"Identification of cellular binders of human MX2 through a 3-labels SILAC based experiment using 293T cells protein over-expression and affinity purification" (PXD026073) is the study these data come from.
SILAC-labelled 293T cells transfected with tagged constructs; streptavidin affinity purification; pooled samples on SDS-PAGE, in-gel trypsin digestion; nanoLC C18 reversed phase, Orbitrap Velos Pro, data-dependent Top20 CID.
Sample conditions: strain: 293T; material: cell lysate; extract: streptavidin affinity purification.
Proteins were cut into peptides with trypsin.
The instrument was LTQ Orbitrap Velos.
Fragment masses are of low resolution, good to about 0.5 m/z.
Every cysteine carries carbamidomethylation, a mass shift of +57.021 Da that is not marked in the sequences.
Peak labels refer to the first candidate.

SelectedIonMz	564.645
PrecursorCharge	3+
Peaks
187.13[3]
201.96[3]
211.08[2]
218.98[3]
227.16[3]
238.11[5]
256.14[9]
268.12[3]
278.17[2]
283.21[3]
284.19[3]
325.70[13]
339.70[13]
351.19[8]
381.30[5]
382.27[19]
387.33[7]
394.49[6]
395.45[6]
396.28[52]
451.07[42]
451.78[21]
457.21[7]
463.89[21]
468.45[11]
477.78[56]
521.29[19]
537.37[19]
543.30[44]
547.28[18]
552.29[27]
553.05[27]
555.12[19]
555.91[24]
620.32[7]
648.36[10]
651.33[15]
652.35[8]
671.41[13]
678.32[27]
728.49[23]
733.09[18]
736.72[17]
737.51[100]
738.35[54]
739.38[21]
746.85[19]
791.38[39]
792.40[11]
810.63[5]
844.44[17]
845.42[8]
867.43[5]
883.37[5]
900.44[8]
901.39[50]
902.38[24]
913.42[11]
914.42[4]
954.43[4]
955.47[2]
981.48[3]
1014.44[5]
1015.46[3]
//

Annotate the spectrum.
y2 +SK[Label:2H(4)] 238.11, y3 +L 351.19, y4 +W 537.37, y5 +N 651.33, y6 +S 738.35, y7 +Y 901.39, y7++ 451.07, y8 +L 1014.44, y12++ 737.51, b2 +AM[Oxidation] 218.98, b5++ +SR[Label:13C(6)]P 283.21, b6 +I 678.32, b6++ 339.70, b7 +L 791.38, b7++ 396.28, b8 +Y 954.43, b8++ 477.78, b9++ +S 521.29, b11++ +NW 671.41, y7-H2O 883.37, b5-H2O 547.28, a3 278.17, y5 13C 652.35, y6 13C 739.38, b7 13C 792.40, y7 13C 902.38, b8 13C 955.47, y8 13C 1015.46

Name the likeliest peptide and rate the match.
AM[Oxidation]SR[Label:13C(6)]PILYSNWLSK[Label:2H(4)]
Reliability: 0.99

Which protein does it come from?
Cytoplasmic dynein 1 heavy chain 1 (DYNC1H1, Q14204), residues 2866 to 2879.

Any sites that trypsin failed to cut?
There are none.

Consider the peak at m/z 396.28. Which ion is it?
m/z 396.28 represents b7++, namely the first 7 residues (AMSRPIL), charge 2+.